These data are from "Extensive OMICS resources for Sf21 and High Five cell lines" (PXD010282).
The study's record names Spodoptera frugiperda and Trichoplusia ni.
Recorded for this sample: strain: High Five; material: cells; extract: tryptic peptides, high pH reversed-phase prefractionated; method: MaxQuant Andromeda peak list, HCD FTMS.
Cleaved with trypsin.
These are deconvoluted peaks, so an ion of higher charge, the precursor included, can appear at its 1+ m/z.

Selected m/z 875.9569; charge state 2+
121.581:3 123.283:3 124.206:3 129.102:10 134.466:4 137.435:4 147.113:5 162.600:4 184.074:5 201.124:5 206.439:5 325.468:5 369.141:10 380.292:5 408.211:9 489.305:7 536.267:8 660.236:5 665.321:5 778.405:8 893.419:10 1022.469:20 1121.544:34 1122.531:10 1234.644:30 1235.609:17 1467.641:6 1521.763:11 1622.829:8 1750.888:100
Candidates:
- KTSSIIVEDIEQSSSK	0.99
Modified residues: none
Elemental formula: C73H127N19O30
Mass error: -0.2 ppm
Bond coverage: 11 of 15
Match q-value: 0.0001
Protein match: Nucleolar protein dao-5-like (LOC113504951, A0A7E5WR87)
Protein's organism: Trichoplusia ni
Fragment matches: y1-H2O 129.10 | y1 147.11 | y4 408.21 | y5 536.27 | y6 665.32 | y7 778.41 | y8 893.42 | y9 1022.47 | y10 1121.54 | y11 1234.64 | y14 1521.76 | y15 1622.83